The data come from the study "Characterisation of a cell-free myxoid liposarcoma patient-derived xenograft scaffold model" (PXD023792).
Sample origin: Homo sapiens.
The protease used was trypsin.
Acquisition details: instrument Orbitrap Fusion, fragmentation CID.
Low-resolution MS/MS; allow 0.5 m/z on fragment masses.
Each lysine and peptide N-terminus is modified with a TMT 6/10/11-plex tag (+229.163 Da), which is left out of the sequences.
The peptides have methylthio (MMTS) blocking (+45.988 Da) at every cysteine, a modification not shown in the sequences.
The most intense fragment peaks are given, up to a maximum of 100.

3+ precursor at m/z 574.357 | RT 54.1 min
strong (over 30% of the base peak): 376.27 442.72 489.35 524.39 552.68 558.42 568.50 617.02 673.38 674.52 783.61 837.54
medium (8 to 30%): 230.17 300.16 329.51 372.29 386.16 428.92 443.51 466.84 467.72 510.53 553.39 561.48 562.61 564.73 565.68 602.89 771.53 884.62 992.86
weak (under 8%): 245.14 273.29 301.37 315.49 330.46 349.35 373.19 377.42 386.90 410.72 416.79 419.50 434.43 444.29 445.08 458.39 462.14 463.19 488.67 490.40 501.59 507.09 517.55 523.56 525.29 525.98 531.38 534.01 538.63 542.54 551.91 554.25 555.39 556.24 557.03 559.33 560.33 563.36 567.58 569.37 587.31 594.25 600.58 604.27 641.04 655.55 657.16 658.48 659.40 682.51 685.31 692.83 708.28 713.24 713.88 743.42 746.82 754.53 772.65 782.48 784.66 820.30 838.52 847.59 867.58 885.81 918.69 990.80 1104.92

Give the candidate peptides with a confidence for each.
RASNLLYGQLK
How sure: 99%
Runners-up: nothing close

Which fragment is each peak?
y1 at 376.27, y2 at 489.35, y4 at 674.52, y5 at 837.54, b4 at 658.48, b5 at 771.53, b6 at 884.62, b6(2+) at 442.72, b7(2+) at 524.39, b8(2+) at 552.68, b9(2+) at 617.02, b10(2+) at 673.38, b1 or b5(2+) at 386.16, precursor-H2O(3+) at 568.50, y1 iso1 at 377.42, y2 iso1 at 490.40, b5 iso1 at 772.65, y5 iso1 at 838.52, b6 iso1 at 885.81

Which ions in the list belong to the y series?
y1, y2, y4 and y5.

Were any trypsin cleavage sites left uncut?
The sequence shows 1: after R1.

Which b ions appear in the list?
b4, b5, b6, b7, b8, b9 and b10.

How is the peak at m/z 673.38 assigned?
The peak at m/z 673.38 comes from b10(2+), that is, the first 10 residues (RASNLLYGQL), charge 2+.